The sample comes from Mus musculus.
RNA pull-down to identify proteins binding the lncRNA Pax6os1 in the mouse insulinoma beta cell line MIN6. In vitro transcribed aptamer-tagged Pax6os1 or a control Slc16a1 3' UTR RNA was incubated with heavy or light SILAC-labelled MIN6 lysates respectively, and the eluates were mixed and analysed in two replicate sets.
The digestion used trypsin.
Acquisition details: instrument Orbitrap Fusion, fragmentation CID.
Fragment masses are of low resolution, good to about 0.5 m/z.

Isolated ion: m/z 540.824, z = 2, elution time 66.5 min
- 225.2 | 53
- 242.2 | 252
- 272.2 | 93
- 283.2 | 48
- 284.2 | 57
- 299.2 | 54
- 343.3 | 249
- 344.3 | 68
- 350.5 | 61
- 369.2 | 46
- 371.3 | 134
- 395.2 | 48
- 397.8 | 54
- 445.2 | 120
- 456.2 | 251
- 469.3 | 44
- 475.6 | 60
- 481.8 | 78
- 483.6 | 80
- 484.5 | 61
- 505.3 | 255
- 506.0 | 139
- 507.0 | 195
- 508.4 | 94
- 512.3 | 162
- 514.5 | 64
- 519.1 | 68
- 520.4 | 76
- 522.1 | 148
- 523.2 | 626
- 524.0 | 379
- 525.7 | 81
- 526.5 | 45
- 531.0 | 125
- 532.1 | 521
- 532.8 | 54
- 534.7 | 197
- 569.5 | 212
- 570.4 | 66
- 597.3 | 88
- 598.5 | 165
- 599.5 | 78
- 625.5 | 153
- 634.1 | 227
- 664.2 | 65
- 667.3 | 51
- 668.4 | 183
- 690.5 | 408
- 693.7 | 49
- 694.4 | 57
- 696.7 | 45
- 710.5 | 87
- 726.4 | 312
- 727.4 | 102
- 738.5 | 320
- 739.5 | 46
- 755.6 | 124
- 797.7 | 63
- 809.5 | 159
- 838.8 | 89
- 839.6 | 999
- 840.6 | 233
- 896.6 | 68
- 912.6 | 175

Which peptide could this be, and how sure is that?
{"IQIQNLSVR[Label:13C(6)15N(4)]": "confident"}

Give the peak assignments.
839.6	y7
532.1	p-H2O 2+
726.4	y6
242.2	b2
840.6	y7 13C
598.5	y5
371.3	y3
727.4	y6 13C
597.3	b5
710.5	b6
599.5	y5 13C
896.6	b8
284.2	y2
225.2	b2-NH3

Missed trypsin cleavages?
No.

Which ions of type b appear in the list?
b2, b5, b6 and b8.

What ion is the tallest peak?
Peak m/z 839.6 -> y7: the last 7 residues (IQNLSVR), charge 1+.

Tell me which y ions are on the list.
y2, y3, y5, y6 and y7.